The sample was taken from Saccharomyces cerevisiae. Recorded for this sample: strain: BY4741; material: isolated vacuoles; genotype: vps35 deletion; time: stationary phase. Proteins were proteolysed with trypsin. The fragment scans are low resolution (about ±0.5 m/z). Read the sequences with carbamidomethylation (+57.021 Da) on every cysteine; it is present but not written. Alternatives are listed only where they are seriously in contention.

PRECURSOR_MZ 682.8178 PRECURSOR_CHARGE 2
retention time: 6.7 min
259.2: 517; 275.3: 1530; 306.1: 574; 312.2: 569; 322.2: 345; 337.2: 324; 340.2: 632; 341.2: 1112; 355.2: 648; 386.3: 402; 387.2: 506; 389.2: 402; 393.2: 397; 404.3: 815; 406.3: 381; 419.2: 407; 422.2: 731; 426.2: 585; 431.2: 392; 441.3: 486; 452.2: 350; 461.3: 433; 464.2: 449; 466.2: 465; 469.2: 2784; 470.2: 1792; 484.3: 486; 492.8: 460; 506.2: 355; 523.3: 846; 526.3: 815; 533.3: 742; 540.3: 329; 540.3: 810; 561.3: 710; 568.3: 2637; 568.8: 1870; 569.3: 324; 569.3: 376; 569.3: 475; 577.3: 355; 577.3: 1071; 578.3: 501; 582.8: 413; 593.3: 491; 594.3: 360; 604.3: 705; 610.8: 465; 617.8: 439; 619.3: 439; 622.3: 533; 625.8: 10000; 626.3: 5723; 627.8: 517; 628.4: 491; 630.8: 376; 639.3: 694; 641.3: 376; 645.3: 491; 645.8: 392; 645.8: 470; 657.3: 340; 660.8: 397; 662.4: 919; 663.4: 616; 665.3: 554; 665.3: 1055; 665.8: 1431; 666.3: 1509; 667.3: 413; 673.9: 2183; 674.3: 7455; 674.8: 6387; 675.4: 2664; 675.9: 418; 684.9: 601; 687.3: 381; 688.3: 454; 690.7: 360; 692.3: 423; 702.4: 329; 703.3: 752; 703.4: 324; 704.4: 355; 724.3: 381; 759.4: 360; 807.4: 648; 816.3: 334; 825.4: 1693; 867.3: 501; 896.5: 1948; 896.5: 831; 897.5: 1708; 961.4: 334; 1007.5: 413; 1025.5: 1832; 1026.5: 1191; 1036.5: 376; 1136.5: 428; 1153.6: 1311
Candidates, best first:
1) NPQEAYEEEKK	99%
Mods: none | Formula: C58H89N15O23 | Intensity explained: 39% | Backbone bonds with an ion: 9 of 10 | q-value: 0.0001 | Protein match: Vacuolar transporter chaperone 3 complex subunit 3 (VTC3, Q02725) | Position in protein: 560-570 | Precursor neutral mass: 1363.621 Da | Residues the ladder does not order: none
Ion assignments: 275.3 is y2 +KK; 404.3 is y3 +E; 533.3 is y4 +E; 662.4 is y5 +E; 825.4 is y6 +Y; 896.5 is y7 +A; 1025.5 is y8 +E; 1153.6 is y9 +Q; 577.3 is y9²⁺; 625.8 is y10²⁺ +P; 340.2 is b3 +NPQ; 469.2 is b4 +E; 540.3 is b5 +A; 703.3 is b6 +Y; 961.4 is b8 +EE; 386.3 is y3-H2O; 387.2 is y3-NH3; 645.3 is y5-NH3; 807.4 is y6-H2O; 1007.5 is y8-H2O; 1136.5 is y9-NH3; 568.3 is y9-H2O²⁺; 322.2 is b3-H2O; 452.2 is b4-NH3; 523.3 is b5-NH3; 312.2 is a3; 441.3 is a4; 673.9 is precursor-H2O²⁺; 1026.5 is y8 M+1